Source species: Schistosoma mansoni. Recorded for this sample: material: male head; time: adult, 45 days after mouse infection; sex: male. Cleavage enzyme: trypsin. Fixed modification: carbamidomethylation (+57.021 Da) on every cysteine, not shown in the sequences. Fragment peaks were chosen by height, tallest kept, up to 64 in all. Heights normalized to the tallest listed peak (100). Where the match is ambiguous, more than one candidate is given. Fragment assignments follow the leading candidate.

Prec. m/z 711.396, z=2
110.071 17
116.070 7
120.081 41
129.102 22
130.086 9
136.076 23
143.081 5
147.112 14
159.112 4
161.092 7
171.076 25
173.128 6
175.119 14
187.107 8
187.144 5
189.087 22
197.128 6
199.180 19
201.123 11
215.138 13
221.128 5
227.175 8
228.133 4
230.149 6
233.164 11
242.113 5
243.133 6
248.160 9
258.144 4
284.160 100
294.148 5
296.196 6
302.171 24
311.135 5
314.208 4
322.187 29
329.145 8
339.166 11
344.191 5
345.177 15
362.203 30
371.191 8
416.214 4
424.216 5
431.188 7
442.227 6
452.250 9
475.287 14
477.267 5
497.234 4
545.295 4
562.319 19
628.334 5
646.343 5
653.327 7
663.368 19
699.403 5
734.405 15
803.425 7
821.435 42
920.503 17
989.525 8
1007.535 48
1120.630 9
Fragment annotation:
- b3-H2O, 284.16
- y10, 1007.54
- y8, 821.44
- y3, 362.20
- b2-H2O, 171.08
- b3, 302.17
- b2, 189.09
- y1-H2O, 129.10
- y5, 562.32
- int. LI-CO, 199.18
- y6, 663.37
- y9, 920.50
- y7, 734.41
- y3-NH3, 345.18
- y4, 475.29
- y1, 147.11
- int. TL, 215.14
- int. IS, 201.12
- y1-NH3, 130.09
- y2, 248.16
- int. LI, 227.18
- int. SV, 187.11
- y10-H2O, 989.53
- y8-H2O, 803.43
- a2, 161.09
- int. IS-CO, 173.13
- int. LIS-H2O, 296.20
- int. TL-H2O, 197.13
- y2-H2O, 230.15
- int. TL-CO, 187.14
- y3-H2O, 344.19
- y6-NH3, 646.34
- int. SV-CO, 159.11
- int. TSLN, 416.21
- int. LIS, 314.21
- y5-NH3, 545.30
- int. VSA, 258.14
- int. LN, 228.13
Best match: STLISVSATSLNTK 99%
Modifications: none
Elemental formula: C60H108N16O23
Calculated monoisotopic mass: 1420.7773 Da
Matched intensity: 69%
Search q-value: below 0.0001
Protein match: Putative chaperonin containing t-complex protein 1, zeta subunit, tcpz (G4V5L4)
Taxon: Schistosoma mansoni
Residues whose order the peaks leave open: S1-T2